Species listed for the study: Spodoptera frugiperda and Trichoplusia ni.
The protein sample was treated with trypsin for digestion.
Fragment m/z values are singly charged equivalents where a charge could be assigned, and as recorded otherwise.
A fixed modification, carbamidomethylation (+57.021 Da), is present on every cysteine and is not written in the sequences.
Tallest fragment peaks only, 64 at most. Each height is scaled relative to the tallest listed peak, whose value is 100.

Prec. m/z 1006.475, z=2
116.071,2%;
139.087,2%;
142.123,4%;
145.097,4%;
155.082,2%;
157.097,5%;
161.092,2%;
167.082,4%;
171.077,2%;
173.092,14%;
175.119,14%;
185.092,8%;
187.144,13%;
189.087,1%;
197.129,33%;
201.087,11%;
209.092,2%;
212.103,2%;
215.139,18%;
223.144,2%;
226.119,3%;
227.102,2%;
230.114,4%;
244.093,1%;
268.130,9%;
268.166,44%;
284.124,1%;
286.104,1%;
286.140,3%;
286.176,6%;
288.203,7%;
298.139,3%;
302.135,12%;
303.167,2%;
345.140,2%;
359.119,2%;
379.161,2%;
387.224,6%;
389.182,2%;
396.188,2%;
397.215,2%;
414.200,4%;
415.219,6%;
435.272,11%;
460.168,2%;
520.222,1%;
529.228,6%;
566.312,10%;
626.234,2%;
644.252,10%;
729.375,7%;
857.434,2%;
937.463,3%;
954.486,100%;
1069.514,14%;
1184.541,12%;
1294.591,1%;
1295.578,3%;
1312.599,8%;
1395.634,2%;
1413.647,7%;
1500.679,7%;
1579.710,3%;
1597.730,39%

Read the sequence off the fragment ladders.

The neutral mass is 2010.935 Da for the 2+ precursor at m/z 1006.475.

y fragments, read from the C-terminus, starting with one water and one proton (19.018):
y1 175.119: +156.101 = R
y2 288.203: +113.084 = L/I
y3 435.272: +147.069 = F
y4 566.312: +131.040 = M
y5 729.375: +163.063 = Y
y6 857.434: +128.059 = Q
y7 954.486: +97.052 = P
y8 1069.514: +115.028 = D
y9 1184.541: +115.027 = D
y10 1312.599: +128.058 = Q
y11 1413.647: +101.048 = T
y12 1500.679: +87.032 = S
y13 1597.730: +97.051 = P
The whole peptide (MH+) lies 414.21 above the last y ion, matching a gap (residues unknown)

b ions, from the N-terminus, starting at a proton (1.007):
b2 215.139: +214.132 = tentatively L/I + T, order unknown
b3 286.176: +71.037 = A
b4 415.219: +129.043 = E

That gives <214.132>AEPSTQDDPQYMFLR; these steps do not settle the rest. Each L may be isoleucine.

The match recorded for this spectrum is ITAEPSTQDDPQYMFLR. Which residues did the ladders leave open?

The gap of 214.132 is IT, calculated 214.132.
Peptide mass: 2010.936 Da (calculated).

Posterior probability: 0.99
Interpreted peaks:
| m/z | ion |
|---|---|
| 145.097 | internal TA-CO |
| 155.082 | internal TA-H2O |
| 157.097 | internal PS-CO |
| 161.092 | internal ST-CO |
| 167.082 | internal PS-H2O |
| 171.077 | internal ST-H2O |
| 173.092 | internal TA |
| 175.119 | y1 |
| 185.092 | internal PS |
| 187.144 | a2 |
| 189.087 | internal ST |
| 197.129 | b2-H2O |
| 201.087 | internal AE |
| 209.092 | internal EP-H2O |
| 212.103 | internal TQ-H2O |
| 215.139 | b2 |
| 226.119 | internal PQ |
| 227.102 | internal EP |
| 230.114 | internal TQ |
| 244.093 | internal QD |
| 268.130 | internal PST-H2O |
| 268.166 | b3-H2O |
| 284.124 | internal TAE-H2O |
| 286.140 | internal PST |
| 286.176 | b3 |
| 288.203 | y2 |
| 298.139 | internal AEP |
| 302.135 | internal TAE |
| 345.140 | internal TQD |
| 359.119 | internal QDD |
| 387.224 | a4 |
| 389.182 | internal PQY |
| 414.200 | internal PSTQ |
| 415.219 | b4 |
| 435.272 | y3 |
| 460.168 | internal TQDD |
| 520.222 | internal PQYM |
| 529.228 | internal PSTQD |
| 566.312 | y4 |
| 644.252 | internal PSTQDD |
| 729.375 | y5 |
| 857.434 | y6 |
| 937.463 | y7-NH3 |
| 954.486 | y7 |
| 1069.514 | y8 |
| 1184.541 | y9 |
| 1294.591 | y10-H2O |
| 1295.578 | y10-NH3 |
| 1312.599 | y10 |
| 1395.634 | y11-H2O |
| 1413.647 | y11 |
| 1500.679 | y12 |
| 1579.710 | y13-H2O |
| 1597.730 | y13 |